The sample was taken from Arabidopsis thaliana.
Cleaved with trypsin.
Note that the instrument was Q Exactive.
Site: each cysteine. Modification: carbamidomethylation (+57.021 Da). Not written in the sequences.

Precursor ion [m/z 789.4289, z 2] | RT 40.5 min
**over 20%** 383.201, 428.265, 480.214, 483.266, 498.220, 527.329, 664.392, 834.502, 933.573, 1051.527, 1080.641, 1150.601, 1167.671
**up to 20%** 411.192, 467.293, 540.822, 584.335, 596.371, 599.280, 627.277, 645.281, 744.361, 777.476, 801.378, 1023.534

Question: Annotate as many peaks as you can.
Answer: 428.265 -> y4, 527.329 -> y5, 664.392 -> y6, 777.476 -> y7, 834.502 -> y8, 933.573 -> y9, 467.293 -> y9^2, 1080.641 -> y10, 540.822 -> y10^2, 1167.671 -> y11, 584.335 -> y11^2, 411.192 -> b4, 498.220 -> b5, 645.281 -> b6, 744.361 -> b7, 801.378 -> b8, 1051.527 -> b10, 1150.601 -> b11, 480.214 -> b5-H2O, 627.277 -> b6-H2O, 1023.534 -> a10

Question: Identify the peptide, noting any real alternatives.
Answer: (-17.03)-QEGLSFVGLHVPVGR (99%)

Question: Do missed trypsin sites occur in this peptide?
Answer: No missed cleavages.

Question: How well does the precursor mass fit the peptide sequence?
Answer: The mass error is +4.5 ppm, as the calculated m/z is 789.4254.

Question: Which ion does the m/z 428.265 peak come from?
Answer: Peak at m/z 428.265, assigned y4: the last 4 residues (PVGR), charge 1+.